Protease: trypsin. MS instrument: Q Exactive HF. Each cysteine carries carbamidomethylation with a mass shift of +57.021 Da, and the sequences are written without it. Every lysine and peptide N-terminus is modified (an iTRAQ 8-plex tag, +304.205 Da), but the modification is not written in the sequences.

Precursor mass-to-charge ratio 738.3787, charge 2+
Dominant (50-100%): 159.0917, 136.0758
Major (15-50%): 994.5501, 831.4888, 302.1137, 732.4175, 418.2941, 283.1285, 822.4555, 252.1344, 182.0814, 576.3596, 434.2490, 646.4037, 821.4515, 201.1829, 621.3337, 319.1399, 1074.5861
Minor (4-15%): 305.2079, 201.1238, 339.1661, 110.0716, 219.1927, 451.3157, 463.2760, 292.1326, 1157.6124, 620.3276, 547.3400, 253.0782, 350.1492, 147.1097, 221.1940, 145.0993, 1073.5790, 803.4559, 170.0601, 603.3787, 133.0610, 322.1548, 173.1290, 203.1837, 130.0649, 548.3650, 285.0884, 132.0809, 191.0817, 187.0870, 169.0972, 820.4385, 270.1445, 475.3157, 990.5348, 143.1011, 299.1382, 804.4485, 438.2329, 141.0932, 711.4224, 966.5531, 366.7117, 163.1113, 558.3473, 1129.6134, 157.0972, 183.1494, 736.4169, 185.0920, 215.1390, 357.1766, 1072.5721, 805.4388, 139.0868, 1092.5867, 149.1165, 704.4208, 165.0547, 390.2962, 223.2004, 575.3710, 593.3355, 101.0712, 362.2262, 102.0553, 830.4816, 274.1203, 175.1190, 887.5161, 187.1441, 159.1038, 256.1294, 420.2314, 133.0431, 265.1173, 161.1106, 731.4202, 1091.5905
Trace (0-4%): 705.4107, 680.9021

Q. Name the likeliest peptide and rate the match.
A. LGQEVYYWN
ID confidence: firm, 99%

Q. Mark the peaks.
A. 101.0712 -> imm(Q), 102.0553 -> imm(E), 133.0610 -> y1, 136.0758 -> imm(Y), 159.0917 -> imm(W), 302.1137 -> y2-NH3, 319.1399 -> y2, 339.1661 -> int. QEV-H2O, 357.1766 -> int. QEV, 390.2962 -> a1, 418.2941 -> b1, 475.3157 -> b2, 603.3787 -> b3, 704.4208 -> a4, 732.4175 -> b4, 831.4888 -> b5, 966.5531 -> a6, 994.5501 -> b6, 1129.6134 -> a7, 1157.6124 -> b7

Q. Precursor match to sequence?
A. The theoretical m/z is 738.3772, which gives an error of +2.0 ppm.

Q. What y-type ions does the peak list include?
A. y1 and y2.